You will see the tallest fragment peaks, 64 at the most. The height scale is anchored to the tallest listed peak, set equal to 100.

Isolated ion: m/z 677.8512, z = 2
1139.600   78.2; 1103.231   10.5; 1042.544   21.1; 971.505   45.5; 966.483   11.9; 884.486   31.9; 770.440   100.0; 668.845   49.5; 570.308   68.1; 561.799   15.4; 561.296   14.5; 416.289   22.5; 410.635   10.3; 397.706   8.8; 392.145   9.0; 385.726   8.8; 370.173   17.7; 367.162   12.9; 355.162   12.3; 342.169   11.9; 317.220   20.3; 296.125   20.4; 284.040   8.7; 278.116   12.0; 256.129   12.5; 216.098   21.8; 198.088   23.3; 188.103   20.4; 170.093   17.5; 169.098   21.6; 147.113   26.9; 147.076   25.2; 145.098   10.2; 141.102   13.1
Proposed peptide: QSPASNPQEVGIK
Conf.: firm
Modifications: none; Molecular formula: C57H95N17O21; Calculated mass: 1353.6888 Da; Bonds covered: 8 of 12; From protein: Uncharacterized protein (RvY_16811-1, A0A1D1VZU3); Taxon: Ramazzottius varieornatus; Measured neutral mass: 1353.688 Da; Residues whose order the peaks leave open: Q1-S2, P7-E9, G11-I12
Labelled peaks: 770.44 -> y7+, 1139.60 -> y11+, 570.31 -> y11++, 668.85 -> precursor-H2O++, 971.51 -> y9+, 884.49 -> y8+, 147.11 -> y1+, 198.09 -> b2-H2O+, 416.29 -> y4+, 216.10 -> b2+, 169.10 -> internal-PA, 1042.54 -> y10+, 188.10 -> a2+, 296.13 -> b3-NH3+, 317.22 -> y3+, 370.17 -> internal-PASN, 561.80 -> y11-NH3++, 561.30 -> y11-H2O++, 141.10 -> internal-PA-CO, 367.16 -> b4-NH3+, 256.13 -> internal-SPA, 355.16 -> internal-PQE, 385.73 -> y7++

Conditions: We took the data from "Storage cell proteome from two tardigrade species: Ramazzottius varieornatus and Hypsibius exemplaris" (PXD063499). Organisms in this study: Ramazzottius varieornatus and Hypsibius exemplaris. Two tardigrade species with different desiccation tolerance were compared by proteomics of their isolated storage cells, aiming to identify protein differences that could explain the tolerance disparity. Storage cells were isolated from starved adult animals of each species. Proteolysis: trypsin. Peptides were fragmented with HCD and the spectra were recorded on Orbitrap Exploris 480.